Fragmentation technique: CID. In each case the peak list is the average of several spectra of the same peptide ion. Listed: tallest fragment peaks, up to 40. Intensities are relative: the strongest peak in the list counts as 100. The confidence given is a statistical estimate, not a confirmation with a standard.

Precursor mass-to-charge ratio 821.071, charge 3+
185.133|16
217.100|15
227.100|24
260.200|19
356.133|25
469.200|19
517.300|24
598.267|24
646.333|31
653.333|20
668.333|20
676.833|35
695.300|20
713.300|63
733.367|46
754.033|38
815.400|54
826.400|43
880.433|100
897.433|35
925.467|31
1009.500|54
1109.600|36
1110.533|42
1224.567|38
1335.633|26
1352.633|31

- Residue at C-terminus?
  Lysine, symbol K.

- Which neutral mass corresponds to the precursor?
  A neutral mass of 2460.191 Da follows from (m/z − 1.00728) × 3.

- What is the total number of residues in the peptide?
  It contains 21 residues.

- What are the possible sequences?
  LAPEELEDLVQNTEFSEQELK
Est. probability: 0.99

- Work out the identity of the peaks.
  b2 at 185.133; int(PE) at 227.100; y2 at 260.200; y4 at 517.300; int(PEELE) at 598.267; y5 at 646.333; b6 at 653.333; y11-NH3(2+) at 668.333; y11(2+) at 676.833; int(PEELED) at 713.300; y6 at 733.367; precursor-NH3(3+) at 815.400; y7 at 880.433; b8 at 897.433; y8 at 1009.500; b10 at 1109.600; y9 at 1110.533; y10 at 1224.567; y11-NH3 at 1335.633; y11 at 1352.633

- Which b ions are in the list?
  b2, b6, b8 and b10.

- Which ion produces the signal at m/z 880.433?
  Ion: y7. m/z: 880.433. Corresponds to the last 7 residues (FSEQELK), charge 1+.

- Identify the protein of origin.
  Hippocalcin-like protein 4 (Hpcal4, P35332), residues 8 to 28.